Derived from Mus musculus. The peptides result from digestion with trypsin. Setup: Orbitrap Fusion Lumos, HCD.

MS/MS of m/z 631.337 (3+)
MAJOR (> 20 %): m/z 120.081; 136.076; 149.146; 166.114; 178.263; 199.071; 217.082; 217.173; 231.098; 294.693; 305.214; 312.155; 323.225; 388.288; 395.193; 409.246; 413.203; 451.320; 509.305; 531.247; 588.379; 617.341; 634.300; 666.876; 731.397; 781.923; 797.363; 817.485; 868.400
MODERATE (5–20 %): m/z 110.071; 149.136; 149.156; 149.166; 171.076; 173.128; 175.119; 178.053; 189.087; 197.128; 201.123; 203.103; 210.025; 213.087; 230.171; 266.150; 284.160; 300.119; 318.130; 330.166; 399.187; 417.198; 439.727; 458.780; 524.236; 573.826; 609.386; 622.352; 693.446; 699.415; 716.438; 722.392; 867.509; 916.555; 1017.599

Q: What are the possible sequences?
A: ESLTEVSETVTQHK[TMTpro] [0.99]

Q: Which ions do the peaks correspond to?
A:
110.071 → H immonium
173.128 → internal SL-CO
189.087 → a2
199.071 → b2-H2O
201.123 → internal SL
203.103 → internal TE-CO
213.087 → internal TE-H2O
217.082 → b2
231.098 → internal TE
294.693 → y2++
300.119 → internal SET-H2O
305.214 → whole tag
312.155 → b3-H2O
318.130 → internal SET
330.166 → b3
409.246 → y4++
413.203 → b4-H2O
417.198 → internal TEVS
451.320 → y1
458.780 → y5++
509.305 → y6++
573.826 → y7++
588.379 → y2
617.341 → y8++
666.876 → y9++
699.415 → y3-NH3
716.438 → y3
722.392 → y10-H2O++
731.397 → y10++
781.923 → y11++
817.485 → y4
916.555 → y5
1017.599 → y6

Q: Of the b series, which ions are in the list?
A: b2 and b3.

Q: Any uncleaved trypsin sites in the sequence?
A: Zero missed sites.